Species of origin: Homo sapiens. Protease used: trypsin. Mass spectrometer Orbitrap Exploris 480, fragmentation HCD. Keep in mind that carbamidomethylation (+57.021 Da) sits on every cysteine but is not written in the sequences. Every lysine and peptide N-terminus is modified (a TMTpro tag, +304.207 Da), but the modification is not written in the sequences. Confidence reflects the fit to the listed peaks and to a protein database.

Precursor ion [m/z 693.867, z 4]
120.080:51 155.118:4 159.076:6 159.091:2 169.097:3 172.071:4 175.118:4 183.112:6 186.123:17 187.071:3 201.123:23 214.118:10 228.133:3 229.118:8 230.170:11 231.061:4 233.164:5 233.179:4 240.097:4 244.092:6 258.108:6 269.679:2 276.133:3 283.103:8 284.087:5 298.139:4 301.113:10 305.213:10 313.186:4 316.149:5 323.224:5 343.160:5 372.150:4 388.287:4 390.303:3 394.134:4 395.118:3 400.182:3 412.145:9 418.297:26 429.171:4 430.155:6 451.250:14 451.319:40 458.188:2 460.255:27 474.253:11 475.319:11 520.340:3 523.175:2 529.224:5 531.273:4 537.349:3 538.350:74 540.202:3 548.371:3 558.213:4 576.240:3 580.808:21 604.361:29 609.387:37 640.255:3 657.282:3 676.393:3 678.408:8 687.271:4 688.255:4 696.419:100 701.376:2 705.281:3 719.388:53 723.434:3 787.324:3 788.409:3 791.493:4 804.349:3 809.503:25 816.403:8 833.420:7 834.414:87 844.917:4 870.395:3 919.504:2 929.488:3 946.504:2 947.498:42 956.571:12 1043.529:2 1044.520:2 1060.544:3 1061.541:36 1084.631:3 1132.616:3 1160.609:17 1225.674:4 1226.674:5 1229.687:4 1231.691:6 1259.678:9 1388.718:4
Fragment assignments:
- 451.319: y1 +K
- 538.350: y2 +S
- 269.679: y2++
- 609.387: y3 +A
- 696.419: y4 +S
- 809.503: y5 +I
- 956.571: y6 +F
- 1084.631: y7 +Q
- 418.297: b1 +L
- 475.319: b2 +G
- 604.361: b3 +E
- 719.388: b4 +D
- 834.414: b5 +N[+0.9840]
- 947.498: b6 +I
- 1061.541: b7 +N
- 1160.609: b8 +V
- 1259.678: b9 +V
- 1388.718: b10 +E
- 520.340: y2-H2O
- 678.408: y4-H2O
- 791.493: y5-H2O
- 701.376: b4-H2O
- 816.403: b5-H2O
- 929.488: b6-H2O
- 1043.529: b7-H2O
- 1044.520: b7-NH3
- 390.303: a1
- 919.504: a6
- 1132.616: a8
- 159.076: int. SA
- 172.071: int. GN
- 183.112: int. IS-H2O
- 186.123: int. NV-CO
- 187.071: int. GE
- 201.123: int. IS
- 214.118: int. NV
- 228.133: int. IN
- 229.118: int. N[+0.9840]I
- 231.061: int. DN[+0.9840]
- 240.097: int. EQ-H2O
- 244.092: int. NE
- 258.108: int. EQ
- 276.133: int. QF
- 283.103: int. EGN-H2O
- 301.113: int. EGN
- 313.186: int. NVV
- 343.160: int. N[+0.9840]IN
- 372.150: int. NEQ
- 400.182: int. VEGN
- 429.171: int. GNEQ
- 430.155: int. EGNE
- 458.188: int. DN[+0.9840]IN
- 120.080: immonium F
- 305.213: whole tag
Possible identities:
1. LGEDN[+0.9840]INVVEGNEQFISASK (99%)
Modifications: deamidation on N5 | Calculated monoisotopic mass: 2771.4474 Da | Matched intensity: 78% | Bond coverage: 17 of 19 | Protein: Serine protease 1 (PRSS1, P00760) | Position in protein: 73-92 | Species: Bos taurus